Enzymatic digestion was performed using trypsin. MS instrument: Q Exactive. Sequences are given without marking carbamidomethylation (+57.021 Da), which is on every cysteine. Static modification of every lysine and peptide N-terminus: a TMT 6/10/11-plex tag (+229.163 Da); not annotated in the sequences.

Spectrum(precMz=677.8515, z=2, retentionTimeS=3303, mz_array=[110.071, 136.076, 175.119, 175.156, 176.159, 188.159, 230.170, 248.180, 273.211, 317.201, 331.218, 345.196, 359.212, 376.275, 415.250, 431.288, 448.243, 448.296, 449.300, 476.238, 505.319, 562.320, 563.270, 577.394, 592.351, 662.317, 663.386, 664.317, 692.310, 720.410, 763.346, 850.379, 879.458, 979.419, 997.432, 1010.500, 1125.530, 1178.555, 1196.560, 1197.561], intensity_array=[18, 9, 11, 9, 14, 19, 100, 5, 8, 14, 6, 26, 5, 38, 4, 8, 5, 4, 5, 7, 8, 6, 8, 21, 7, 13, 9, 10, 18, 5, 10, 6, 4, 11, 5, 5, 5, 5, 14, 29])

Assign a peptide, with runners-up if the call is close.
DMSEASEK (99%)

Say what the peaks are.
m/z 230.170: tag ion
m/z 376.275: y_1
m/z 345.196: b_1
m/z 692.310: b_4
m/z 317.201: a_1
m/z 979.419: b_7
m/z 664.317: a_4
m/z 763.346: b_5
m/z 663.386: y_4
m/z 505.319: y_2
m/z 563.270: b_3
m/z 476.238: b_2
m/z 592.351: y_3
m/z 850.379: b_6
m/z 1010.500: y_7
m/z 448.243: a_2
m/z 879.458: y_6

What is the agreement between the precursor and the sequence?
Theoretical m/z = 677.8499, thus error = +2.4 ppm.

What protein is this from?
A-kinase anchor protein 12 (AKAP12, Q02952), residues 1633 to 1640.